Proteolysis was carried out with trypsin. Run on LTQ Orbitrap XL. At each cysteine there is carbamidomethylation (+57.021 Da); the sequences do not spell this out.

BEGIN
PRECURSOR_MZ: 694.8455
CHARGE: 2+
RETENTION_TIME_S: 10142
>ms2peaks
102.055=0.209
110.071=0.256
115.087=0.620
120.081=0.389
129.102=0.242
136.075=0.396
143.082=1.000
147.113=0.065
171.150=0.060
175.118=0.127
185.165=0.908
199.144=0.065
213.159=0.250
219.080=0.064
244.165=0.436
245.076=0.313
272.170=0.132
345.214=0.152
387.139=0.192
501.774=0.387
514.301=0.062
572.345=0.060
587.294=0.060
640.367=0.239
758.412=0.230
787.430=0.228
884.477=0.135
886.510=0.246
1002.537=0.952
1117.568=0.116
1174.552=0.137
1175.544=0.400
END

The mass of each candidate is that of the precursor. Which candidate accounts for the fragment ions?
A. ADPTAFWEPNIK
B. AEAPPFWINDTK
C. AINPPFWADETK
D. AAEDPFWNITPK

Choice D, AAEDPFWNITPK. For the b and y ions, the match counts are 1 for A, 2 for B, 1 for C and 9 for D.

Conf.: 99%
Identified fragments:
ion	m/z
immonium E	102.055
a2	115.087
immonium F	120.081
y1-H2O	129.102
b2	143.082
y1	147.113
y2	244.165
internal ED	245.076
y3	345.214
y8++	501.774
y5	572.345
y6	758.412
y8	1002.537
y9	1117.568